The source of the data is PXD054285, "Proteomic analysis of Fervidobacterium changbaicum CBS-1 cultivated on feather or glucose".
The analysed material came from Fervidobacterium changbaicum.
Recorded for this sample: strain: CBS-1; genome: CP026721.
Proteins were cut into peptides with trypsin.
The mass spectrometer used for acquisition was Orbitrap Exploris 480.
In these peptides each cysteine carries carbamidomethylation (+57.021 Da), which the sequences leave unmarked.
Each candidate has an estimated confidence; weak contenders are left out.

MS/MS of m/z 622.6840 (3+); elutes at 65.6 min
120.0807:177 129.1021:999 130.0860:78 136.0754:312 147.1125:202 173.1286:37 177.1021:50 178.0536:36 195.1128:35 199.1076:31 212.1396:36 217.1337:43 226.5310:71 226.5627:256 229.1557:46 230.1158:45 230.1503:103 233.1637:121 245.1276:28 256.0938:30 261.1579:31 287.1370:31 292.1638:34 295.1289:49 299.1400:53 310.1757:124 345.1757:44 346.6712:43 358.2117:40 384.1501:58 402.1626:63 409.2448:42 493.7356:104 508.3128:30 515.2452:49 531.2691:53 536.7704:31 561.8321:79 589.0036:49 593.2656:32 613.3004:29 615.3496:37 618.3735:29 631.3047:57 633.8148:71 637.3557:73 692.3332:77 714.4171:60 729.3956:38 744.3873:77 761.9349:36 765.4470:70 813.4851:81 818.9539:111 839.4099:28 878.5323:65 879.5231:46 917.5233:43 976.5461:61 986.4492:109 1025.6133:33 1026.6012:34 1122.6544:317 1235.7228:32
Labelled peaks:
| m/z | ion |
|---|---|
| 147.1125 | y1 |
| 310.1757 | y2 |
| 409.2448 | y3 |
| 508.3128 | y4 |
| 637.3557 | y5 |
| 765.4470 | y6 |
| 878.5323 | y7 |
| 1025.6133 | y8 |
| 1122.6544 | y9 |
| 561.8321 | y9++ |
| 618.3735 | y10++ |
| 818.9539 | y14++ |
| 589.0036 | y15+++ |
| 230.1503 | b2 |
| 345.1757 | b3 |
| 631.3047 | b6 |
| 744.3873 | b7 |
| 615.3496 | b11++ |
| 729.3956 | b13++ |
| 129.1021 | y1-H2O |
| 130.0860 | y1-NH3 |
| 292.1638 | y2-H2O |
| 212.1396 | b2-H2O |
| 613.3004 | b6-H2O |
| 217.1337 | internal-PF-CO |
| 230.1158 | internal-TQ |
| 233.1637 | internal-FL-CO |
| 245.1276 | internal-PF |
| 261.1579 | internal-FL |
| 287.1370 | internal-GTQ |
| 358.2117 | internal-LPF |
| 402.1626 | internal-DGTQ |
| 714.4171 | internal-PFLKEV |
| 120.0807 | F immonium |
| 136.0754 | Y immonium |
Best hit: TKDGTQLPFLKEVVYK
Assignment confidence: very strong
Other contenders: none found
Error: +0.2 ppm; Cleavages seen: 13 of 15; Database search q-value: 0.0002; From protein: Peptide ABC transporter substrate-binding protein (CBS1_06675, A0ABX5QSF3); Precursor neutral mass: 1865.030 Da